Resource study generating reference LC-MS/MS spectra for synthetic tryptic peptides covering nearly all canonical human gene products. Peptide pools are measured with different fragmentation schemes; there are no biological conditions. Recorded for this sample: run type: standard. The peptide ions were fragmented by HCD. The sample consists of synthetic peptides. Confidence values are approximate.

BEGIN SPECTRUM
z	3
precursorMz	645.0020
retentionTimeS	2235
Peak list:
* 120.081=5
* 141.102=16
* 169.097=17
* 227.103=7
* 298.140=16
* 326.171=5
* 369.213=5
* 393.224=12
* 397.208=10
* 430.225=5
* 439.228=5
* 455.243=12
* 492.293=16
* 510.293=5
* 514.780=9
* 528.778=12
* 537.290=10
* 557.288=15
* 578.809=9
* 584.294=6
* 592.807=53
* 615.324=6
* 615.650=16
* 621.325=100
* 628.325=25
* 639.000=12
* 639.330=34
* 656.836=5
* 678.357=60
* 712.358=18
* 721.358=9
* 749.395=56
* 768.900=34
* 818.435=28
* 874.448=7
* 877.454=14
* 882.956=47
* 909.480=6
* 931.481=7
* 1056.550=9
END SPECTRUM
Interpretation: APEVIRQDFQAGEVAFR
Confidence in the match: 0.99
Modified residues: none; Chemical formula: C86H133N25O26; Share of listed intensity explained: 91%; Cleavages seen: 12 of 16; Measured neutral mass: 1931.984 Da; Residues whose order the peaks leave open: R6-D8, A15-R17
Peak assignments: 120.081 Imm-F | 141.102 a2 | 169.097 b2 | 227.103 int(PE) | 298.140 b3 | 326.171 int(PEV) | 369.213 a4 | 393.224 y3 | 397.208 b4 | 430.225 y8-18^2 | 439.228 y8^2 | 455.243 b8^2 | 492.293 y4 | 510.293 b5 | 528.778 b9^2 | 584.294 b10-17^2 | 592.807 b10^2 | 621.325 y16^3 | 628.325 b11^2 | 639.000 precursor-18^3 | 639.330 precursor-17^3 | 656.836 b12^2 | 678.357 y6 | 712.358 y12^2 | 721.358 b13^2 | 749.395 y7 | 768.900 y13^2 | 818.435 y14^2 | 874.448 y15-17^2 | 877.454 y8 | 882.956 y15^2 | 909.480 b8 | 931.481 y16^2 | 1056.550 b9